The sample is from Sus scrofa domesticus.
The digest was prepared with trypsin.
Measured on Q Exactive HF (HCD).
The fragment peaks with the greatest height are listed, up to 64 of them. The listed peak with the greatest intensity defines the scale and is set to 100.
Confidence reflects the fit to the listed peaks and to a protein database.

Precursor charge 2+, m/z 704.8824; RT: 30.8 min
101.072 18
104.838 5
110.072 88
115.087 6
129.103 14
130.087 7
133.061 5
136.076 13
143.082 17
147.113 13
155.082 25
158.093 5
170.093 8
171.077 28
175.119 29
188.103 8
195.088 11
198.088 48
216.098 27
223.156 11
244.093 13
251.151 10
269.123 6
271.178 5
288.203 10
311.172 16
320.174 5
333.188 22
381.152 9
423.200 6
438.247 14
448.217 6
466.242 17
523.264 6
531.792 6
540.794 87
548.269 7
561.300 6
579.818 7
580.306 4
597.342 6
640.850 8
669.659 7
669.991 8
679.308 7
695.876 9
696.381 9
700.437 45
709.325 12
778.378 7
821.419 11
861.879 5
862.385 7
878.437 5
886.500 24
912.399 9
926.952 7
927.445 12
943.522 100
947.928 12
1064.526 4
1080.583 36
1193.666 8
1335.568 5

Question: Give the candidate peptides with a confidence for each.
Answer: (+57.02)-ASLHGGEPTTILR, 85% or none of these, 15%

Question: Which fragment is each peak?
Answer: 101.072: a1, 110.072: Imm-H, 158.093: y1-17, 175.119: y1, 188.103: a2, 195.088: int HG, 198.088: b2-18, 216.098: b2, 223.156: int LH-28, 244.093: int GGE, 251.151: int LH, 271.178: y2-17, 288.203: y2, 311.172: b3-18, 381.152: int HGGE, 438.247: a4, 466.242: b4, 523.264: b5, 531.792: y10-18^2, 540.794: y10^2, 597.342: y11^2, 640.850: y12^2, 695.876: p-18^2, 696.381: p-18^2 M+1, 700.437: y6, 709.325: b7, 886.500: y8, 943.522: y9, 1080.583: y10, 1193.666: y11